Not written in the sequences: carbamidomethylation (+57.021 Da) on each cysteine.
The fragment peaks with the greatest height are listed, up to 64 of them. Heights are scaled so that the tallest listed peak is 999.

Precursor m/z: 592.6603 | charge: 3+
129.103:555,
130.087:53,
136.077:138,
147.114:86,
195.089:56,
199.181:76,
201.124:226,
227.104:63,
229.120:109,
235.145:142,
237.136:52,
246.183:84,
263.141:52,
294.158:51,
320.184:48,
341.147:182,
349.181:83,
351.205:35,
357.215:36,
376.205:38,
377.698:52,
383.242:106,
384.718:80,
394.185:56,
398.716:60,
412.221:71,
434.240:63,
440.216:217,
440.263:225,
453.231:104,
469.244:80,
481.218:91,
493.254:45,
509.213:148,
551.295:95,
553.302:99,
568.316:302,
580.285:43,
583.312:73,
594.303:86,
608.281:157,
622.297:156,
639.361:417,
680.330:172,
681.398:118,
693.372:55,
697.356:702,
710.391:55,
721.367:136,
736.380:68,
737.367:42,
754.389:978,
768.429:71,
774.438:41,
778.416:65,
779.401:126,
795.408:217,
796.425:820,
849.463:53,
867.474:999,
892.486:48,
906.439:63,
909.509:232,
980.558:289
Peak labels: 129.103 is y1-H2O, 130.087 is y1-NH3, 147.114 is y1, 195.089 is internal GH, 201.124 is a2, 227.104 is internal PE, 229.120 is b2, 237.136 is internal HV, 246.183 is y2, 294.158 is internal GHV, 320.184 is y6 2+, 341.147 is internal PEN, 349.181 is b6 2+, 357.215 is b3, 377.698 is y7 2+, 383.242 is y3, 394.185 is internal AQGH, 398.716 is b7 2+, 434.240 is y8 2+, 440.216 is internal PENV, 440.263 is y4, 469.244 is internal KPEN, 551.295 is y5-NH3, 553.302 is internal PENVL, 583.312 is b5, 639.361 is y6, 680.330 is b6-NH3, 697.356 is b6, 710.391 is y13 2+, 736.380 is y7-H2O, 737.367 is y7-NH3, 754.389 is y7, 768.429 is a7, 774.438 is y14 2+, 778.416 is b7-H2O, 779.401 is b7-NH3, 796.425 is b7, 849.463 is y8-H2O, 867.474 is y8, 892.486 is b8-NH3, 909.509 is b8, 980.558 is y9
Best match: DLKPENVLLDAQGHVK (confidence 0.99)
Chemical formula: C78H130N22O25; Mass error: +0.7 ppm; Intensity explained: 77%; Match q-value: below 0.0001; Protein: Ribosomal protein S6 kinase (LOC113504422, A0A7E5WP50); Observed mass: 1774.959 Da; Residues whose order the peaks leave open: D1-L2, P4-E5, A11-Q12

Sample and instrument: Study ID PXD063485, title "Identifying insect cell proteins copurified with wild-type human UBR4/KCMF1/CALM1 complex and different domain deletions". The sample was taken from Trichoplusia ni. Sample details: strain: High Five cells; material: purified recombinant human UBR4/KCMF1/CALM1 complex with copurified insect proteins; extract: HisTrap affinity and size-exclusion purification. The proteins were cleaved with trypsin. The fragmentation method was HCD, and the measurements were made on Orbitrap Exploris 480.